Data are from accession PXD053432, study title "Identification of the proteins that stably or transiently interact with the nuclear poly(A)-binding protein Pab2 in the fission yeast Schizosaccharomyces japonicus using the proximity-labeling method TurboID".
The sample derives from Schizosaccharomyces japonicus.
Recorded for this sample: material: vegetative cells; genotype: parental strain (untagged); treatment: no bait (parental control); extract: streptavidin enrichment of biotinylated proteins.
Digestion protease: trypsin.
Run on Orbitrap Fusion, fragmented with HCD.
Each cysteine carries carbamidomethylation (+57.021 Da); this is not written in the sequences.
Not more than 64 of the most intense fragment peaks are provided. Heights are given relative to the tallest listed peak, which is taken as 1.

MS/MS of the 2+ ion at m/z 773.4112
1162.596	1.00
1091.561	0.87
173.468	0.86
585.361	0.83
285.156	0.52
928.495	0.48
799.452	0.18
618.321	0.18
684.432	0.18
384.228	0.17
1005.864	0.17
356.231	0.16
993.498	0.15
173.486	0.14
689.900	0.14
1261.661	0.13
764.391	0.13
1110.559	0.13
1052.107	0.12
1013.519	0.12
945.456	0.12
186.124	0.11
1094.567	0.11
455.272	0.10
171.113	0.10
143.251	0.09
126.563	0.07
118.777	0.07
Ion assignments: 171.113: b2; 285.156: b3; 356.231: a4; 384.228: b4; 585.361: y5; 618.321: b6; 684.432: y6; 764.391: precursor-H2O++; 799.452: y7; 928.495: y8; 1091.561: y9; 1162.596: y10; 1261.661: y11
Matches:
- AVNVAYEDVPLLDK (high)
Mods: none
Formula: C70H112N16O23
Bonds covered: 8 of 13
Protein's organism: Schizosaccharomyces japonicus
Neutral mass: 1544.808 Da